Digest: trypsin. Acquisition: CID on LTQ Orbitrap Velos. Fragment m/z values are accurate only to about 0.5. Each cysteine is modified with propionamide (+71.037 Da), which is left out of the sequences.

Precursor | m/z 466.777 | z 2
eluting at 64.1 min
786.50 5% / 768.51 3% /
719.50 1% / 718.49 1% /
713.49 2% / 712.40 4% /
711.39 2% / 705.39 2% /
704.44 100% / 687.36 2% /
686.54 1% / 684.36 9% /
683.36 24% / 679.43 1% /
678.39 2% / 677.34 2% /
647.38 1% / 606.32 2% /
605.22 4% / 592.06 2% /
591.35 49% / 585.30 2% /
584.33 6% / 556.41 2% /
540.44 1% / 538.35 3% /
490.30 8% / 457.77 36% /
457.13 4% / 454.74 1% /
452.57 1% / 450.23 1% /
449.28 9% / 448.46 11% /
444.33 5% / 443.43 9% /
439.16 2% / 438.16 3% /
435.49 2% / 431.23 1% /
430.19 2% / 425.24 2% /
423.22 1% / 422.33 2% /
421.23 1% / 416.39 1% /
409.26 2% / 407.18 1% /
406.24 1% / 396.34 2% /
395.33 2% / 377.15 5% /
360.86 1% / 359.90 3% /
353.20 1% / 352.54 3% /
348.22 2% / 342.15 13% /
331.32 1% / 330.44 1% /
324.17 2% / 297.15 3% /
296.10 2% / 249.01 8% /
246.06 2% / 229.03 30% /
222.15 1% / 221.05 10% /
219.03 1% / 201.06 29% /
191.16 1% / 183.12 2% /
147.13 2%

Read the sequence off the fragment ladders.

Precursor neutral mass is 931.539 Da (m/z 466.777, charge state 2+).

y series, C-terminal residue first, counted from water plus a proton (19.018):
y2 246.06: +227.04 = a gap, perhaps A + R, or K/Q + V, or L/I + N
y3 377.15: +131.09 = M
y4 490.30: +113.15 = L/I
y5 591.35: +101.05 = T
y6 704.44: +113.09 = L/I
What is left from the last y ion to MH+: 228.11 = a gap, perhaps D + L/I, or E + V, or M + P, or N + N

b ladder from the N-terminus, baseline proton = 1.007:
b2 229.03: +228.02 = a gap, perhaps D + L/I, or E + V, or M + P, or N + N
b3 342.15: +113.12 = L/I
b4 443.43: +101.28 = T
b ion 786.50: +343.07 = a gap that this step does not resolve
The last b ion falls 128.04 short of MH+ minus water, which corresponds to K/Q

Across the two ladders, b 786.50 to the complement of y 246.06: 99.01 = V

The steps fix {228.02}LTLMV(K/Q), where a mass stands for residues that they leave open. Read L as L or I.

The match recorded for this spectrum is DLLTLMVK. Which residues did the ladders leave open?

Gap 228.02 -> DL (228.111)
Calculated mass 931.541 Da; observed 931.539 Da.

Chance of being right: 99%
Ions assigned:
704.44	y6
591.35	y5
457.77	precursor-H2O^2+
229.03	b2
201.06	a2
342.15	b3
443.43	b4
490.30	y4
786.50	b7
377.15	y3
768.51	b7-H2O
538.35	b5-H2O
705.39	y6 M+1
246.06	y2
409.26	y7^2+
324.17	b3-H2O